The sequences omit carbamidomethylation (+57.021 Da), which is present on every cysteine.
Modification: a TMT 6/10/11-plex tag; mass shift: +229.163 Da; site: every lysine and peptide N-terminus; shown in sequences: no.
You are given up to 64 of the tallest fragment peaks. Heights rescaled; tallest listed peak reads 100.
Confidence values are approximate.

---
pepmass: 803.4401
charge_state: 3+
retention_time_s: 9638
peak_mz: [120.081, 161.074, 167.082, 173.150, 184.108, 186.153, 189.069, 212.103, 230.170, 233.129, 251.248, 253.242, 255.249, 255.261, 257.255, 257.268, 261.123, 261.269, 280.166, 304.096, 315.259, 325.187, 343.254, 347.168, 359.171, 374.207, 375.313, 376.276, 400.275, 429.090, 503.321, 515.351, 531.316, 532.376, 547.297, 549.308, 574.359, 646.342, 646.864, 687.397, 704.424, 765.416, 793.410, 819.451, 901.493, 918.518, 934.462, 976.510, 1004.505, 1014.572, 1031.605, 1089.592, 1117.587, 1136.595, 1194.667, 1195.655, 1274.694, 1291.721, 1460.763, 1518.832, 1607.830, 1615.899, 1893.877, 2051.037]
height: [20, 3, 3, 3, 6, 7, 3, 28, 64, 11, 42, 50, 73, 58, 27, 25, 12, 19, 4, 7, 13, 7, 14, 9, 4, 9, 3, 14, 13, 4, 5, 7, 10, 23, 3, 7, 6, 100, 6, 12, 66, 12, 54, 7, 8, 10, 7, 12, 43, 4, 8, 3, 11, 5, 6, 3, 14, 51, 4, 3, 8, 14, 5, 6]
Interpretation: LGMDFPNLPYLVDGDRK
Chance of being right: 0.99
Precursor mass error: +0.4 ppm; Matched intensity: 65%; Cleavages seen: 15 of 16; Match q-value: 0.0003; From protein: glutathione transferase (A0A3Q2D4A8); Organism: Cyprinodon variegatus; Measured neutral mass: 2407.298 Da; Order not shown by the fragments: G14-D15
Assigned peaks:
immonium F 120.081
GM-CO internal 161.074
PN-CO internal 184.108
GM internal 189.069
PN internal 212.103
whole tag 230.170
PY-CO internal 233.129
PY internal 261.123
GMD internal 304.096
a1 315.259
PNL internal 325.187
b1 343.254
FPN internal 359.171
LPY internal 374.207
y1 376.276
b2 400.275
a3 503.321
y2-NH3 515.351
b3 531.316
y2 532.376
b4 646.342
y4-NH3 687.397
y4 704.424
a5 765.416
b5 793.410
y5 819.451
y6-NH3 901.493
y6 918.518
a7 976.510
b7 1004.505
y7-NH3 1014.572
y7 1031.605
a8 1089.592
b8 1117.587
y8 1194.667
y9-NH3 1274.694
y9 1291.721
y11 1518.832
y12 1615.899

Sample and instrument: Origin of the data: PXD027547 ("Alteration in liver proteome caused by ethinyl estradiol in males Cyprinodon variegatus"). The sample originates from Cyprinodon variegatus. Sample conditions: run type: fraction series; material: liver; sex: male; TMT mix: 5 ethinyl estradiol 100 ng/L pools and 5 solvent control (DMSO) pools; time: 7 days exposure. Protease: trypsin. Note that the instrument was LTQ Orbitrap Elite.